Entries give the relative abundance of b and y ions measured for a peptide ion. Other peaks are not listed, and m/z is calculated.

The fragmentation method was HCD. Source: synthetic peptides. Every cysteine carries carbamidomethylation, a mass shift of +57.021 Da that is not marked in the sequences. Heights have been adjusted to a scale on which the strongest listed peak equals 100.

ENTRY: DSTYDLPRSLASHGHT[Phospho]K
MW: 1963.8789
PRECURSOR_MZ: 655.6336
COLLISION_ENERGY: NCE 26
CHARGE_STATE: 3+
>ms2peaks
{147.113, 6%} y1,
{203.066, 46%} b2,
{304.114, 19%} b3,
{522.207, 12%} y4,
{635.806, 29%} y11^2,
{692.348, 56%} y12^2,
{749.862, 93%} y13^2,
{750.857, 29%} b14^2,
{817.335, 8%} y7,
{819.387, 24%} b15^2,
{831.393, 100%} y14^2,
{881.917, 67%} y15^2,
{1035.474, 8%} b9

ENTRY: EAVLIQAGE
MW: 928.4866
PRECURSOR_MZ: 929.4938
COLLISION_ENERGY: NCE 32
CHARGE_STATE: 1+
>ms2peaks
{148.060, 5%} y1,
{201.087, 27%} b2,
{205.082, 13%} y2,
{300.155, 100%} b3,
{404.178, 14%} y4,
{413.239, 70%} b4,
{517.262, 3%} y5,
{526.324, 12%} b5,
{725.419, 4%} b7

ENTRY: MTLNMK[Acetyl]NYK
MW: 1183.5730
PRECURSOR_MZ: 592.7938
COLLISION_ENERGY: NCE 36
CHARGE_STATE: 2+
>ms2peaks
{147.113, 19%} y1,
{233.095, 49%} b2,
{310.176, 26%} y2,
{346.180, 3%} b3,
{363.186, 1%} y5^2,
{424.219, 61%} y3,
{460.222, 7%} b4,
{476.750, 2%} y7^2,
{594.325, 64%} y4,
{725.365, 57%} y5,
{761.368, 3%} b6,
{839.408, 100%} y6,
{952.492, 59%} y7,
{1053.540, 29%} y8

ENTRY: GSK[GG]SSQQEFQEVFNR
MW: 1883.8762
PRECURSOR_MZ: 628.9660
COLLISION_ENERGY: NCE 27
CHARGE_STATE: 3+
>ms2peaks
{145.061, 3%} b2,
{175.119, 7%} y1,
{289.162, 13%} y2,
{345.164, 9%} b6^2,
{387.199, 18%} b3,
{396.704, 5%} y6^2,
{409.194, 7%} b7^2,
{436.230, 56%} y3,
{470.238, 8%} y7^2,
{473.715, 13%} b8^2,
{474.231, 13%} b4,
{535.299, 52%} y4,
{547.249, 5%} b9^2,
{561.263, 7%} b5,
{611.278, 4%} b10^2,
{664.341, 100%} y5,
{675.800, 6%} b11^2,
{689.321, 18%} b6,
{706.334, 2%} y11^2,
{792.400, 92%} y6,
{817.380, 20%} b7,
{870.919, 3%} y13^2,
{939.468, 61%} y7,
{946.422, 29%} b8,
{1068.511, 23%} y8,
{1093.491, 10%} b9,
{1196.569, 6%} y9,
{1221.549, 2%} b10

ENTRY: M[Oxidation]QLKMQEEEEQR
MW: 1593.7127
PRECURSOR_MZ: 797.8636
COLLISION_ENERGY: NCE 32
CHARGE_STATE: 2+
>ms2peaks
{175.119, 18%} y1,
{276.101, 72%} b2,
{303.178, 35%} y2,
{389.185, 47%} b3,
{432.220, 9%} y3,
{561.263, 15%} y4,
{603.775, 24%} y9^2,
{648.321, 6%} b5,
{660.317, 16%} y10^2,
{690.305, 21%} y5,
{724.346, 8%} y11^2,
{776.379, 4%} b6,
{819.348, 24%} y6,
{947.406, 44%} y7,
{1078.447, 100%} y8,
{1206.542, 62%} y9,
{1319.626, 32%} y10

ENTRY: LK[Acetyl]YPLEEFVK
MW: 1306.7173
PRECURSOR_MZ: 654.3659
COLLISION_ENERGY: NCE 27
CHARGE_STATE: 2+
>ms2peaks
{147.113, 4%} y1,
{246.181, 3%} y2,
{284.197, 90%} b2,
{393.250, 3%} y3,
{431.239, 2%} y7^2,
{447.260, 29%} b3,
{512.771, 7%} y8^2,
{522.292, 3%} y4,
{597.824, 9%} y9^2,
{651.335, 4%} y5,
{657.397, 1%} b5,
{764.419, 2%} y6,
{861.472, 82%} y7,
{915.482, 2%} b7,
{1024.535, 100%} y8,
{1062.551, 2%} b8,
{1161.619, 1%} b9,
{1194.641, 3%} y9

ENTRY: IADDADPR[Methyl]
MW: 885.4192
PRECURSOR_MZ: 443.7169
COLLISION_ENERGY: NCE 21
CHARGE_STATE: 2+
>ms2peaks
{185.128, 48%} b2,
{286.187, 100%} y2,
{300.155, 10%} b3,
{351.656, 2%} y6^2,
{387.175, 4%} y7^2,
{401.214, 4%} y3,
{415.182, 7%} b4,
{472.251, 7%} y4,
{486.219, 3%} b5,
{587.278, 12%} y5,
{601.246, 24%} b6,
{702.305, 90%} y6,
{773.342, 44%} y7

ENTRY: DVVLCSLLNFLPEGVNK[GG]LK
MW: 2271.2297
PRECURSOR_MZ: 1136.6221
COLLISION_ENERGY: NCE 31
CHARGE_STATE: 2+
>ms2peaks
{147.113, 2%} y1,
{215.103, 12%} b2,
{260.197, 3%} y2,
{314.171, 26%} b3,
{427.255, 14%} b4,
{502.335, 4%} y3,
{587.286, 6%} b5,
{616.378, 11%} y4,
{674.318, 6%} b6,
{715.446, 2%} y5,
{772.468, 11%} y6,
{787.402, 8%} b7,
{900.486, 9%} b8,
{901.510, 5%} y7,
{923.498, 2%} y15^2,
{980.040, 2%} y16^2,
{998.563, 100%} y8,
{1014.529, 4%} b9,
{1111.647, 27%} y9,
{1161.597, 16%} b10,
{1258.715, 15%} y10,
{1274.681, 1%} b11,
{1372.758, 24%} y11,
{1485.842, 14%} y12,
{1598.927, 5%} y13,
{1685.958, 4%} y14,
{1845.989, 3%} y15

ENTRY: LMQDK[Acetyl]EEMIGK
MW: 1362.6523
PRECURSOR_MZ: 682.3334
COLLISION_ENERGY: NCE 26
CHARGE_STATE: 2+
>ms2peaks
{147.113, 7%} y1,
{204.134, 79%} y2,
{245.132, 36%} b2,
{317.218, 25%} y3,
{373.190, 16%} b3,
{438.728, 3%} y7^2,
{448.259, 20%} y4,
{488.217, 8%} b4,
{560.271, 90%} y9^2,
{577.301, 20%} y5,
{625.791, 68%} y10^2,
{658.323, 8%} b5,
{706.344, 30%} y6,
{787.365, 5%} b6,
{876.450, 29%} y7,
{916.408, 13%} b7,
{991.477, 81%} y8,
{1047.448, 15%} b8,
{1119.535, 100%} y9,
{1160.533, 12%} b9,
{1217.554, 2%} b10,
{1250.576, 10%} y10

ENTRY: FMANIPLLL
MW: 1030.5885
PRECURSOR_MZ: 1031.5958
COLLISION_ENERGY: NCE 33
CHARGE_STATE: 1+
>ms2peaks
{245.186, 63%} y2,
{279.116, 83%} b2,
{350.153, 47%} b3,
{358.270, 10%} y3,
{455.323, 100%} y4,
{464.196, 65%} b4,
{568.407, 8%} y5,
{577.280, 32%} b5,
{674.333, 13%} b6,
{787.417, 17%} b7,
{900.501, 6%} b8

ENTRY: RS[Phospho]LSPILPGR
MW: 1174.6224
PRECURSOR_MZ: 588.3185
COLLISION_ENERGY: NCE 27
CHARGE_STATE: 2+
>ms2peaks
{175.119, 27%} y1,
{324.107, 31%} b2,
{329.193, 100%} y3,
{442.277, 30%} y4,
{524.223, 18%} b4,
{652.414, 80%} y6,
{734.360, 23%} b6,
{739.446, 35%} y7,
{847.444, 83%} b7,
{852.530, 49%} y8,
{1001.518, 13%} b9,
{1019.529, 10%} y9

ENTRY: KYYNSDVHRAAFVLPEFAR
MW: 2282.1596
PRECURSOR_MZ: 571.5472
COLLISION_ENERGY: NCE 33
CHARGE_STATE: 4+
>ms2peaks
{175.119, 16%} y1,
{246.156, 3%} y2,
{292.166, 3%} b2,
{310.164, 50%} y5^2,
{366.706, 2%} y6^2,
{393.224, 22%} y3,
{412.204, 1%} b10^3,
{435.883, 5%} b11^3,
{455.229, 2%} b3,
{484.905, 5%} b12^3,
{522.267, 20%} y4,
{582.283, 3%} b9^2,
{617.802, 3%} b10^2,
{619.320, 100%} y5,
{653.320, 23%} b11^2,
{726.855, 54%} b12^2,
{732.404, 4%} y6,
{771.331, 2%} b6,
{776.389, 30%} b13^2,
{832.931, 4%} b14^2